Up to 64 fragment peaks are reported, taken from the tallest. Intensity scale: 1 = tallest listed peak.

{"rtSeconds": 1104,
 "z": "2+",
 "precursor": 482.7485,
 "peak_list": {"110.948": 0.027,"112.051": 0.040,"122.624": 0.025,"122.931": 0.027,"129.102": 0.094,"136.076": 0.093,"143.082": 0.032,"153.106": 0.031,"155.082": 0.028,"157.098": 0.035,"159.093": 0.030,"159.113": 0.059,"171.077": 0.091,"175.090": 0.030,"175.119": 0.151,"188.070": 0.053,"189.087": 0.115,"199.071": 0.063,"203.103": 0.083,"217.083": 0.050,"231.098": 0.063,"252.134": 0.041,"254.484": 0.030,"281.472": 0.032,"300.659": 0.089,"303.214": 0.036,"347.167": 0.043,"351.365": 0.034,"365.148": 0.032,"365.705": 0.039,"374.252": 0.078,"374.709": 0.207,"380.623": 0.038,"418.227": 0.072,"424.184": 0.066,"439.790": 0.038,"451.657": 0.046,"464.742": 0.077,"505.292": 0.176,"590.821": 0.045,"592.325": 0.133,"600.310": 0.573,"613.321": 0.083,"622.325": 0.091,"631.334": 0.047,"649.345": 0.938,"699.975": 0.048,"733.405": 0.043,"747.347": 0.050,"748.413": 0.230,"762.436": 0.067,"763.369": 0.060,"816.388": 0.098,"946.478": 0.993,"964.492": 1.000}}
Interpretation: ESVGSMAKR
Certainty: 0.99
Modifications: none
Error: +1.7 ppm
Intensity explained: 48%
Protein match: Fructose-bisphosphate aldolase C (ALDOC, P09972)
Position in protein: 35-43
Protein's organism: Homo sapiens
Identified fragments: 175.119 y(1) | 189.087 a(2) | 199.071 b(2)-H2O | 217.083 b(2) | 303.214 y(2) | 365.705 y(7)-H2O(2+) | 374.252 y(3) | 374.709 y(7)(2+) | 418.227 y(8)(2+) | 505.292 y(4) | 592.325 y(5) | 631.334 y(6)-H2O | 649.345 y(6) | 748.413 y(7) | 964.492 precursor

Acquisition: The sample material stems from Homo sapiens. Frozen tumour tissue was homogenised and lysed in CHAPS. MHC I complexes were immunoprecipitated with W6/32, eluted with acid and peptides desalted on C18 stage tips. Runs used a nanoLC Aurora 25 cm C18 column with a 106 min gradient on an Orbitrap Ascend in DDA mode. Conditions of this sample: material: primary tumor tissue (colon); clinical group: colorectal adenocarcinoma; extract: HLA class I peptides (W6/32 immunoprecipitation). Was there a digestion step? No, the peptides were measured without protease treatment. Analysis was carried out on Orbitrap Ascend.